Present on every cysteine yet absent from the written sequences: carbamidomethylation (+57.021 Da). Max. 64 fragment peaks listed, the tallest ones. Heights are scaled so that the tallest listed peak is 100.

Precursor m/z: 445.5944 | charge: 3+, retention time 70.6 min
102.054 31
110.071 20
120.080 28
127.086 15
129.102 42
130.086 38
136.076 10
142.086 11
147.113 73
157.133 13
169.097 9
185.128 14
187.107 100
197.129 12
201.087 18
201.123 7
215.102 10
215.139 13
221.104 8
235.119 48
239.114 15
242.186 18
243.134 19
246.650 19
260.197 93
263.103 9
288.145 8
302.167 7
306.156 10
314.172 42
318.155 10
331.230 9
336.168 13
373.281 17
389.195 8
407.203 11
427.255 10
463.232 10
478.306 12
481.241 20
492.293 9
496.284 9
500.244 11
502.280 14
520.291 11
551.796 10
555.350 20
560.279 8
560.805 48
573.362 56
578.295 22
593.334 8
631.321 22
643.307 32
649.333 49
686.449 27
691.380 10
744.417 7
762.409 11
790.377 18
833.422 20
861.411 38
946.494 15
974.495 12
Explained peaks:
147.11: y1
260.20: y2
373.28: y3
573.36: y5
686.45: y6
169.10: b2
306.16: b3
407.20: b4
520.29: b5
649.33: b6
762.41: b7
129.10: y1-H2O
130.09: y1-NH3
242.19: y2-H2O
555.35: y5-H2O
288.15: b3-H2O
389.20: b4-H2O
502.28: b5-H2O
631.32: b6-H2O
492.29: a5
314.17: int(LEA)
318.16: int(PHT-H2O)
336.17: int(PHT)
427.26: int(LEAI)
481.24: int(HTLE)
578.30: int(PHTLE)
691.38: int(PHTLEL)
102.05: immonium E
110.07: immonium H
Assignment: APHTLELEAILK (confidence 99%)
Mods: none
Chemical formula: C61H103N15O18
Error: +0.6 ppm
Matched intensity: 53%
Bond coverage: 9 of 11
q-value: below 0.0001
From protein: Rhoptry neck protein RON3 (RON3, S8EX30)
Location: 541-552
Measured neutral mass: 1333.761 Da
Order not fixed by the main ion series: A1-P2, E8-A9

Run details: Organism(s): Toxoplasma gondii ME49. The sample: strain: ME49; extract: in-gel tryptic digest. Enzyme: trypsin. Which instrument? Orbitrap Eclipse.